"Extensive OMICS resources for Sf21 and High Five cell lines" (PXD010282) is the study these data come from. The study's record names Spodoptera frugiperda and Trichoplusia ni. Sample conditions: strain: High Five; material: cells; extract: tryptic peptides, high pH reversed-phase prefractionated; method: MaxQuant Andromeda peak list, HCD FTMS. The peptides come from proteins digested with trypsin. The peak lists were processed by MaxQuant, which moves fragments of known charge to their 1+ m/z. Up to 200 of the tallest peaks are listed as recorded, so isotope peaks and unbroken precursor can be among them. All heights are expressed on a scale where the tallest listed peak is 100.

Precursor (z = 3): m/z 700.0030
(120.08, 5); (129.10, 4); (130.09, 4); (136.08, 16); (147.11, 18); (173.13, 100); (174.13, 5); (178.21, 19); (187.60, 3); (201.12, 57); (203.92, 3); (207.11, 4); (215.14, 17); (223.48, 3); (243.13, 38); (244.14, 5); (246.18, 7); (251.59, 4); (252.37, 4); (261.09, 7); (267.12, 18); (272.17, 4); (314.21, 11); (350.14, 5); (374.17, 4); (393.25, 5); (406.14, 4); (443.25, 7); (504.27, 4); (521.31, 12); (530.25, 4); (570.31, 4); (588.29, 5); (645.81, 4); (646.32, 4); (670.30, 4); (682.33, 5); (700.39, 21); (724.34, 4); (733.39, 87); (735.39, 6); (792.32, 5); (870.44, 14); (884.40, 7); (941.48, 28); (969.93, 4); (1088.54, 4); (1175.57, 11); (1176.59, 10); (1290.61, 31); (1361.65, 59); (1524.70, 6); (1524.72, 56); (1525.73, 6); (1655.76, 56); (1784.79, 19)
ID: SLLEMYADSFAHPDQFVK
Probability: 99%
Elemental formula: C96H140N22O29S | Error: -0.3 ppm | Explained intensity: 83% | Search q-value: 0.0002 | Precursor neutral mass: 2096.987 Da | Residues the ladder does not order: S1-L2, P13-D14
Peak labels: 120.08 is Imm-F | 129.10 is y1-H2O | 130.09 is y1-NH3 | 136.08 is Imm-Y | 147.11 is y1 | 173.13 is a2 | 174.13 is a2 M+1 | 201.12 is b2 | 215.14 is internal LE-CO | 243.13 is internal LE | 244.14 is internal LE M+1 | 246.18 is y2 | 261.09 is internal EM | 314.21 is b3 | 374.17 is internal LEM | 393.25 is y3 | 443.25 is b4 | 504.27 is y4-NH3 | 521.31 is y4 | 588.29 is y10^2+ | 645.81 is y11^2+ | 646.32 is y11^2+ M+1 | 733.39 is y6 | 870.44 is y7 | 884.40 is y15-NH3^2+ | 941.48 is y8 | 1088.54 is y9 | 1175.57 is y10 | 1290.61 is y11 | 1361.65 is y12 | 1524.72 is y13 | 1525.73 is y13 M+1 | 1655.76 is y14 | 1784.79 is y15